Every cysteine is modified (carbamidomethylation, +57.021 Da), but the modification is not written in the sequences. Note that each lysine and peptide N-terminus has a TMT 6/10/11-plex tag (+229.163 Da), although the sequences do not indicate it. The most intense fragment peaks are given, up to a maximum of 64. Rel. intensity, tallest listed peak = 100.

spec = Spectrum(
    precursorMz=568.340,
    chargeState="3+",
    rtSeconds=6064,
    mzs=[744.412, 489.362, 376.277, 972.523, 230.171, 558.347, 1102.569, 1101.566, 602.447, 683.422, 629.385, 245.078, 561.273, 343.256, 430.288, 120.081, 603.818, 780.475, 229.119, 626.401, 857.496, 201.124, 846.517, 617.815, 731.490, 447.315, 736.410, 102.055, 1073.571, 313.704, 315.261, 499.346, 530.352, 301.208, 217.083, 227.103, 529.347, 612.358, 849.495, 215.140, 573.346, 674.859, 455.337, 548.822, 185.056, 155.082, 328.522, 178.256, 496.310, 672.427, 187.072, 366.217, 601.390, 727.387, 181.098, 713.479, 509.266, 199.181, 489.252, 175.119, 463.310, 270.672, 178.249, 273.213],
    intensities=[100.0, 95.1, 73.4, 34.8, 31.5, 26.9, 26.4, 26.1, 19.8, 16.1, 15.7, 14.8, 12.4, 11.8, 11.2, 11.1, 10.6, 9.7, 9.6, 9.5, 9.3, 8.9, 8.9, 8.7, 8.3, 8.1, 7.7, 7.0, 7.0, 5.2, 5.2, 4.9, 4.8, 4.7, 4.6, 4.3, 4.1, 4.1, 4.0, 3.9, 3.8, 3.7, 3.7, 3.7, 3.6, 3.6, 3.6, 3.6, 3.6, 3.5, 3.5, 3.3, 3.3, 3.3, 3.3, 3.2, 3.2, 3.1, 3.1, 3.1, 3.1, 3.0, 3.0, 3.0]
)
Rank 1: LSQADIDEIIK [near certain]
Mods: only the fixed ones
Calculated monoisotopic mass: 1701.9918 Da
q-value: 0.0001
From protein: 4Fe-4S ferredoxin iron-sulfur binding domain protein (Dhaf_0259, B8G0Q8)
Organism: Desulfitobacterium hafniense
Order not fixed by the main ion series: none
Assigned peaks:
  376.277 y1
  489.362 y2
  602.447 y3
  731.490 y4
  846.517 y5
  343.256 b1
  430.288 b2
  558.347 b3
  629.385 b4
  744.412 b5
  857.496 b6
  972.523 b7
  1101.566 b8
  713.479 y4-H2O
  612.358 b4-NH3
  727.387 b5-NH3
  315.261 a1
  530.352 a3
  601.390 a4
  1073.571 a8
  187.072 AD internal
  201.124 DI-CO internal
  217.083 DE-CO internal
  229.119 DI internal
  245.078 DE internal
  102.055 E immonium
  230.171 tag ion
  1102.569 b8 iso1

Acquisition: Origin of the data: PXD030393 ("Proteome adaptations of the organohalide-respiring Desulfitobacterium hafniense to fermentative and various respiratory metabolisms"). The sample material stems from Desulfitobacterium hafniense DCB-2. Conditions of this sample: strain: DCB-2; material: cells; extract: OFF-Gel peptide fraction; fraction: 01. Proteolysis was carried out with trypsin. Mass spectrometer: Orbitrap Fusion Lumos. Fragmentation method: HCD.